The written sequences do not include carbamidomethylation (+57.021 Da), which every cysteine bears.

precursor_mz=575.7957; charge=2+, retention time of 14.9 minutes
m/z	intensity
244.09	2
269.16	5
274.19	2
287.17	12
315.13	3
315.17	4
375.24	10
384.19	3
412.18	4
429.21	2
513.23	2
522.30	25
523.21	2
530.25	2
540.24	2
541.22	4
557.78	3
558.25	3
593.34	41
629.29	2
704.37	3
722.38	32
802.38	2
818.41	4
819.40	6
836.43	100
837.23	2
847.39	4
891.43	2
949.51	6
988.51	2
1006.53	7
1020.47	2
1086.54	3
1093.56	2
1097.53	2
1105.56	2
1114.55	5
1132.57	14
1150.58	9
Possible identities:
  GSGINEAFTVR, probability 99%
Molecular formula: C49H79N15O17
Calculated mass: 1149.5778 Da
Error: -0.9 ppm
Matched intensity: 85%
Cleavages seen: 9 of 10
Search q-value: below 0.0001
From protein: Large ribosomal subunit protein bL19 (rplS, B2UM93)
Position in protein: 51-61
Stretches of unproven order: V10-R11
Ions assigned:
244.09	2	NE internal
269.16	5	unassigned
274.19	2	y2
287.17	12	a4
315.13	3	NEA internal
315.17	4	b4
375.24	10	y3
384.19	3	unassigned
412.18	4	b5-NH3
429.21	2	b5
513.23	2	unassigned
522.30	25	y4
523.21	2	unassigned
530.25	2	a6
540.24	2	b6-H2O
541.22	4	b6-NH3
557.78	3	unassigned
558.25	3	b6
593.34	41	y5
629.29	2	b7
704.37	3	y6-H2O
722.38	32	y6
802.38	2	unassigned
818.41	4	y7-H2O
819.40	6	y7-NH3
836.43	100	y7
837.23	2	unassigned
847.39	4	unassigned
891.43	2	unassigned
949.51	6	y8
988.51	2	y9-H2O
1006.53	7	y9
1020.47	2	unassigned
1086.54	3	unassigned
1093.56	2	y10
1097.53	2	unassigned
1105.56	2	unassigned
1114.55	5	unassigned
1132.57	14	unassigned
1150.58	9	parent

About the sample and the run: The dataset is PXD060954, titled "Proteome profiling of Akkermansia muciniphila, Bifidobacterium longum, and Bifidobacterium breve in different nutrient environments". The sample was obtained from Akkermansia muciniphila ATCC BAA-835. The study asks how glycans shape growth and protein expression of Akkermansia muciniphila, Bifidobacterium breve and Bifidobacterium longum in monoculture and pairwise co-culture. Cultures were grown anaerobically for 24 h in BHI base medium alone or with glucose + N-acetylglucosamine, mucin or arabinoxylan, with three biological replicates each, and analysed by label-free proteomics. Cell pellets lysed in 8 M urea, reduced, FASP alkylation and trypsin digestion, C18 ZipTip desalting; nanoElute C18 (25 cm Aurora) separation on a timsTOF Pro in positive DDA-PASEF mode; spectral counting (NSAF) quantification. The sample: strain: ATCC BAA-835; treatment: monoculture; medium: BHI base medium; material: cell pellet; time: 24 h. The protease here was trypsin. The mass spectrometer used for acquisition was timsTOF Pro.